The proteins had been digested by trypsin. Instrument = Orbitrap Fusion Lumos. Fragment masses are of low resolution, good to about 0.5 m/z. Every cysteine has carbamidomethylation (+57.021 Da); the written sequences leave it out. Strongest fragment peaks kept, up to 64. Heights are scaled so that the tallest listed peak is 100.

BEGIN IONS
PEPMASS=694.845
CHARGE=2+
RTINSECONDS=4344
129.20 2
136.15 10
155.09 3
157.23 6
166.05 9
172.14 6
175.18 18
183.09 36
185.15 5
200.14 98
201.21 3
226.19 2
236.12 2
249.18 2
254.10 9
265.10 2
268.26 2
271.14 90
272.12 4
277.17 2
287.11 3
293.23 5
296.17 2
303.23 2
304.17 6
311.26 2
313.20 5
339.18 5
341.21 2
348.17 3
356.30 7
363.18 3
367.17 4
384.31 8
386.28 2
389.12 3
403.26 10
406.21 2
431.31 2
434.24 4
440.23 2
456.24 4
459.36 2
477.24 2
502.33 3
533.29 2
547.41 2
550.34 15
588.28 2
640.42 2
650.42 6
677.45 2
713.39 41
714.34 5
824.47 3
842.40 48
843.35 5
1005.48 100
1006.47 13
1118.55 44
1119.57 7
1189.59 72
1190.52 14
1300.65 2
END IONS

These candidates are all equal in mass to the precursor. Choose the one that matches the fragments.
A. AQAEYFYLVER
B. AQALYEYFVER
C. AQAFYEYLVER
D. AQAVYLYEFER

Candidate B. Matching the b and y ions to the spectrum gives 7 for A, 13 for B, 7 for C and 7 for D.

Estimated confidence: 99%
Peak annotations:
Y immonium 136.15
a2 172.14
y1 175.18
b2-NH3 183.09
b2 200.14
b3-NH3 254.10
b3 271.14
y2-NH3 287.11
y2 304.17
a4 356.30
b4-NH3 367.17
b4 384.31
y3-NH3 386.28
y3 403.26
y4-NH3 533.29
b5 547.41
y4 550.34
y5 713.39
y5 isotope 714.34
y6-H2O 824.47
y6 842.40
y6 isotope 843.35
y7 1005.48
y7 isotope 1006.47
y8 1118.55
y8 isotope 1119.57
y9 1189.59
y9 isotope 1190.52
y10-NH3 1300.65